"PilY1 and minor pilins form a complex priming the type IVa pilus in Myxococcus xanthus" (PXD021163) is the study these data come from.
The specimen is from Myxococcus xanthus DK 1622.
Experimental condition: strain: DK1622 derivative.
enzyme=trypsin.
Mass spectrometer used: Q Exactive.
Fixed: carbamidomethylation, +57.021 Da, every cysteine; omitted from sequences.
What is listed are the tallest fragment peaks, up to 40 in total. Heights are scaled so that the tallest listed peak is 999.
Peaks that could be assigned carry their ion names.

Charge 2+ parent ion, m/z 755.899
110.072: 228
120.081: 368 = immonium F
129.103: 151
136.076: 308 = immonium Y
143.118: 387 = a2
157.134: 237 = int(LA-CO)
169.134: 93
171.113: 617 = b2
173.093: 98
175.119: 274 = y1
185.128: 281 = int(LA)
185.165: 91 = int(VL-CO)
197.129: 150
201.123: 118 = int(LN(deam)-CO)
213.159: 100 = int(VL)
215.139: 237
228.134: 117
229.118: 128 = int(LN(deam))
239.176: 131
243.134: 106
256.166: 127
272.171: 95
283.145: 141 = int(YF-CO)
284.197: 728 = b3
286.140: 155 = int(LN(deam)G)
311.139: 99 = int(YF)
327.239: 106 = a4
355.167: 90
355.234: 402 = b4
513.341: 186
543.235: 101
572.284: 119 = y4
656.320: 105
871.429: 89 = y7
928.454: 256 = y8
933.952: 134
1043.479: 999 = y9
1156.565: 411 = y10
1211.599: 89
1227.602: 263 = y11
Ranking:
* AVLALN(deam)GDALYFSR, probability 99%
Monoisotopic mass: 1509.7827 Da
Share of listed intensity explained: 75%
Backbone bonds with an ion: 8 of 13
Protein's organism: Myxococcus xanthus
Observed mass: 1509.783 Da